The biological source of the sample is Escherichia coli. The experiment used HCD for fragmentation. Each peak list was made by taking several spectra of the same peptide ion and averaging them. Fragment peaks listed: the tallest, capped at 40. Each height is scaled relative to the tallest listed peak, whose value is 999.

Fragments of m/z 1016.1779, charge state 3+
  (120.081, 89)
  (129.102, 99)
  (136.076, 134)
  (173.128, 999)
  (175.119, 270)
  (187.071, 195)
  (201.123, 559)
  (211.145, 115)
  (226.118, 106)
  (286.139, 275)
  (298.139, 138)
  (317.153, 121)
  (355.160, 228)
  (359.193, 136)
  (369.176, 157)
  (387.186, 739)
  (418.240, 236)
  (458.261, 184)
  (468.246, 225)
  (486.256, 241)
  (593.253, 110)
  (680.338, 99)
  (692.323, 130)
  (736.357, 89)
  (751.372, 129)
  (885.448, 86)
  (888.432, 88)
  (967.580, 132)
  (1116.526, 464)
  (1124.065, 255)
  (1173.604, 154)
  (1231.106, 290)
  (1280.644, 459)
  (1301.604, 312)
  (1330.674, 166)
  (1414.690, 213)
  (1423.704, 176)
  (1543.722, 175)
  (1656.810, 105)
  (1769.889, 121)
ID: SIDAVVDVTN(deam)YVLLELGQPMHAFDKDR, secure, 99%
Mods: deamidation on N10; Molecular formula: C135H212N34O44S; Theoretical neutral mass: 3045.5117 Da; Bonds covered: 14 of 26
Peak labels: y1 175.119, y3 418.240, y5 680.338, y6 751.372, y7 888.432, y9 1116.526, y11 1301.604, y12 1414.690, y13 1543.722, y14 1656.810, y15 1769.889, y15 2+ 885.448, y23 2+ 1330.674, y25 2+ 1423.704, b2 201.123, b4 387.186, b5 486.256, b3-H2O 298.139, b4-H2O 369.176, b5-H2O 468.246, a2 173.128, a4 359.193, a5 458.261, DA internal 187.071, QP internal 226.118, DAV internal 286.139, imm F 120.081, imm Y 136.076